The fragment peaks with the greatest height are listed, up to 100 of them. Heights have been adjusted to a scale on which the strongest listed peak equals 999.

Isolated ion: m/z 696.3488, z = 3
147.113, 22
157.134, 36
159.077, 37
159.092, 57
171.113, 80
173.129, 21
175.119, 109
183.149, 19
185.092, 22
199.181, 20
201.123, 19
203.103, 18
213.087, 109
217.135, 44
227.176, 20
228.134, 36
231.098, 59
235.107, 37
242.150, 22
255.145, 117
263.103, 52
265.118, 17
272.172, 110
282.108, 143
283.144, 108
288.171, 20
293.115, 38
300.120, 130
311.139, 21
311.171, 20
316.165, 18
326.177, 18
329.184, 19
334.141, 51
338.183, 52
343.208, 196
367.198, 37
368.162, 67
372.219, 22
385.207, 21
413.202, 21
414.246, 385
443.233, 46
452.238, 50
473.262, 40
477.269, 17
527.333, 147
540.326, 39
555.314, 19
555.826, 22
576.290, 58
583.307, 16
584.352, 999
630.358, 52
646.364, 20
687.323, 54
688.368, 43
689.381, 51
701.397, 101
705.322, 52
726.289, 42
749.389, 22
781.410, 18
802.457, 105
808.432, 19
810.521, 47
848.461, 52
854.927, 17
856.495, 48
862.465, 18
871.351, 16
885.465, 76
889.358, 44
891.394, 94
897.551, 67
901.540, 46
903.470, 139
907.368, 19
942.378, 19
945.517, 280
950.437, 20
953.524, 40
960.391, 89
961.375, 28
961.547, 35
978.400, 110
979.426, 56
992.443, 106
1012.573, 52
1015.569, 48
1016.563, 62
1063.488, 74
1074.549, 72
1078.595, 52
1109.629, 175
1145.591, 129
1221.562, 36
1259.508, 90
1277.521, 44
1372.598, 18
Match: FYGMGSTYAPDSLLGLAAPR
Certainty: 99%
Competing matches: -
Mods: none; Molecular formula: C95H143N23O28S; Cleavages seen: 13 of 19; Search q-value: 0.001; Neutral mass: 2086.025 Da; Order not fixed by the main ion series: F1-Y2, M4-Y8
Interpreted peaks: 171.113 = internal LG, 173.129 = internal SL-CO, 175.119 = y1+, 185.092 = internal PD-CO, 199.181 = internal LL-CO, 201.123 = internal SL, 213.087 = internal PD, 227.176 = internal LL, 235.107 = internal YA, 242.150 = internal GLA, 255.145 = y2-NH3+, 265.118 = internal TY, 272.172 = y2+, 282.108 = internal PDS-H2O, 283.144 = a2+, 300.120 = internal PDS, 311.139 = b2+, 326.177 = y3-NH3+, 343.208 = y3+, 368.162 = b3+, 413.202 = internal PDSL, 414.246 = y4+, 527.333 = y5+, 555.314 = y11++, 583.307 = internal PDSLLG, 584.352 = y6+, 726.289 = b7-H2O+, 810.521 = y8+, 889.358 = b8-H2O+, 897.551 = y9+, 907.368 = b8+, 960.391 = b9-H2O+, 978.400 = b9+, 1012.573 = y10+, 1109.629 = y11+, 1259.508 = b12-H2O+, 1277.521 = b12+, 1372.598 = b13-H2O+

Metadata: Organism(s): Methylocystis hydrogenophila. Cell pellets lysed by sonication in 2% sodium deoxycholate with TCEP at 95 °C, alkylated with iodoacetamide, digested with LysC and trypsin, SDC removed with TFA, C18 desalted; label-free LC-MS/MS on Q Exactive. Proteolysis: trypsin. The spectra were recorded on Q Exactive.